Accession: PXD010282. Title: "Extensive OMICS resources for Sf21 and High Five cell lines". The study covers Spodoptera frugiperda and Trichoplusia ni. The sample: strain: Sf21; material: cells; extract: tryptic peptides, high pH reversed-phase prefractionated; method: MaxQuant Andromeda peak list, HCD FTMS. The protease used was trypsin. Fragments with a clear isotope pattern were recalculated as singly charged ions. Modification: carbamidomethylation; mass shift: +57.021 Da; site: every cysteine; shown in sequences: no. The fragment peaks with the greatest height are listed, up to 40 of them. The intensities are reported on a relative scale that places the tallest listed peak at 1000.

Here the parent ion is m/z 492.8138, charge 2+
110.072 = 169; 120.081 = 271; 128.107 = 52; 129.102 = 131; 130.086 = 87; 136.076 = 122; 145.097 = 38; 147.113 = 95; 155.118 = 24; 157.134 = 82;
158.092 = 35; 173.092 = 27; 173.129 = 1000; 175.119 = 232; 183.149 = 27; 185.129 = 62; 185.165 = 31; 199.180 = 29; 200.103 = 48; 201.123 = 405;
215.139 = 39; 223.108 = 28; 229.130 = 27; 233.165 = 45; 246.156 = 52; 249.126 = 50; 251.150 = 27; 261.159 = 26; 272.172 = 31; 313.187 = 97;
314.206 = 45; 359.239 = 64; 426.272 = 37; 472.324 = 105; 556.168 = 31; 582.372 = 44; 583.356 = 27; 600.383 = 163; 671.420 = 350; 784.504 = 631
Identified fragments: 175.12 (y1 +R); 246.16 (y2 +A); 359.24 (y3 +L); 472.32 (y4 +L); 600.38 (y5 +Q); 671.42 (y6 +A); 784.50 (y7 +L); 201.12 (b2 +TV); 314.21 (b3 +L); 158.09 (y1-NH3); 229.13 (y2-NH3); 583.36 (y5-NH3); 173.13 (a2); 157.13 (int(LA-CO)); 185.13 (int(LA)); 200.10 (int(AQ)); 313.19 (int(LAQ)); 426.27 (int(LAQL))
Match: TVLAQLLAR (confident, 99%)
Monoisotopic mass: 983.6128 Da
Precursor error: +0.3 ppm
Explained intensity: 71%
Neutral mass: 983.613 Da